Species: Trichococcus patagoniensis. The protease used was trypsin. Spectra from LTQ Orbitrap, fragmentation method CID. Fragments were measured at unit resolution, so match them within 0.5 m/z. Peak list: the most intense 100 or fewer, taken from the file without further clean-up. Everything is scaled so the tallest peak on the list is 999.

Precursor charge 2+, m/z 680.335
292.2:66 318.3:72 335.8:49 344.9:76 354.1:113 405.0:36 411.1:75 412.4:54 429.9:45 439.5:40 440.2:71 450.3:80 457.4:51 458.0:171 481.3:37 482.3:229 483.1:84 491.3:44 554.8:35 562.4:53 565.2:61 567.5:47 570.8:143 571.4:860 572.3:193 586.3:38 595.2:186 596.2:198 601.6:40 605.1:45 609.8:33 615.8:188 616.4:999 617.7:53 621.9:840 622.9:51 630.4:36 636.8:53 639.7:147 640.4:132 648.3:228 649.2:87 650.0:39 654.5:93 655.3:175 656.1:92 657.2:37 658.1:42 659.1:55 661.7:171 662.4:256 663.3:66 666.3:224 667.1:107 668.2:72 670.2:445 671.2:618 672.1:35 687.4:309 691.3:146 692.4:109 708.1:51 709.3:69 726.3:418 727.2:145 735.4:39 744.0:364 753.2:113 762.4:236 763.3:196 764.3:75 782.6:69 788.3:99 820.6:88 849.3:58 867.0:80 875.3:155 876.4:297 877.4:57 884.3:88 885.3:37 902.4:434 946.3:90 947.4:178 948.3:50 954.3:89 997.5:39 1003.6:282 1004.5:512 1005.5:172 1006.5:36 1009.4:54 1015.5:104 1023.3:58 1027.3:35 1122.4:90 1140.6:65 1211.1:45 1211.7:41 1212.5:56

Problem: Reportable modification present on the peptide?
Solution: None.

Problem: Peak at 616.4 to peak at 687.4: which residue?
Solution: The gap comes to 71.0. The residue that fits is alanine (A), residue mass 71.0.

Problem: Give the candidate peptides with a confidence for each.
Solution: GTDAINTAPWGTR, probability 0.99

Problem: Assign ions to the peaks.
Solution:
440.2 → b5-H2O
458.0 → b5
616.4 → y5
655.3 → b7-H2O
671.2 → precursor-H2O++
687.4 → y6
726.3 → b8-H2O
727.2 → b8-H2O 13C
788.3 → y7
902.4 → y8
997.5 → y9-H2O
1009.4 → b10-H2O
1015.5 → y9

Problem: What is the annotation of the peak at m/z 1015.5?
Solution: What appears at m/z 1015.5 is y9, namely the last 9 residues (INTAPWGTR), charge 1+.

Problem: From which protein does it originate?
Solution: N-acetylmuramoyl-L-alanine amidase (C8U37_102149, A0A2T5IQF5), residues 233 to 245.

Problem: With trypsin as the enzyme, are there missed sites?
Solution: Zero missed sites.

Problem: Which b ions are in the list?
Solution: b5.